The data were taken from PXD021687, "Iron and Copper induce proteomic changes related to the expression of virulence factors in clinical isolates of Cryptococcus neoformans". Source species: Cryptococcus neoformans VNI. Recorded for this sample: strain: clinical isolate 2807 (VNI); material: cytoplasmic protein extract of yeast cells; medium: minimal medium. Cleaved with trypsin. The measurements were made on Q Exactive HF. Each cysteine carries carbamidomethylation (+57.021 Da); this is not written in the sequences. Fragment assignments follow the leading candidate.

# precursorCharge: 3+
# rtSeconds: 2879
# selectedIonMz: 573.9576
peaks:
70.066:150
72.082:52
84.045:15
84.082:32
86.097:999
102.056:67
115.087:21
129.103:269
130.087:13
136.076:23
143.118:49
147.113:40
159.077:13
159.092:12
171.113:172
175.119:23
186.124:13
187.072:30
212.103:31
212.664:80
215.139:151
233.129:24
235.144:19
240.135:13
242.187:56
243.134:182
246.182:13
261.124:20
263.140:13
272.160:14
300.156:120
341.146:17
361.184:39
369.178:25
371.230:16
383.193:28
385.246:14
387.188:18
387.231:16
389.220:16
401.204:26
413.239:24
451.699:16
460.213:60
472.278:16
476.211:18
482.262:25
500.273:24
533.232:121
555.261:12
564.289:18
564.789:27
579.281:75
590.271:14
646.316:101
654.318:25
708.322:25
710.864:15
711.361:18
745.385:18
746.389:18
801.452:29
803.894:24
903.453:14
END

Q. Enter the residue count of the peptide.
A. 15 residues.

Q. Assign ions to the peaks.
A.
- 70.066: P immonium
- 72.082: V immonium
- 84.045: E-H2O immonium
- 84.082: K-NH3 immonium
- 86.097: L/I immonium
- 102.056: E immonium
- 129.103: y1-H2O
- 130.087: y1-NH3
- 136.076: Y immonium
- 143.118: a2
- 147.113: y1
- 159.077: internal GE-CO
- 171.113: b2
- 187.072: internal GE
- 212.103: internal PN
- 215.139: internal EL-CO
- 233.129: internal PY-CO
- 242.187: internal LK
- 243.134: internal EL
- 246.182: y2
- 261.124: internal PY
- 272.160: a3
- 300.156: b3
- 341.146: internal PNE
- 371.230: internal ELK
- 385.246: a4
- 389.220: internal KPY
- 413.239: b4
- 451.699: y8-NH3 2+
- 460.213: y8 2+
- 533.232: y9-NH3 2+
- 579.281: y5
- 590.271: y10 2+
- 654.318: y11 2+
- 708.322: y6
- 710.864: y12 2+
- 711.361: y12 2+ 13C
- 801.452: b7
- 803.894: y14 2+

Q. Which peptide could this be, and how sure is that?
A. LGELKPYPNEGEM(ox)VK, near certain

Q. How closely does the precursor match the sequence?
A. The theoretical m/z is 573.9589, which gives an error of -2.3 ppm.

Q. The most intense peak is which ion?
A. The ion L/I immonium accounts for m/z 86.097: the immonium ion of leucine or isoleucine.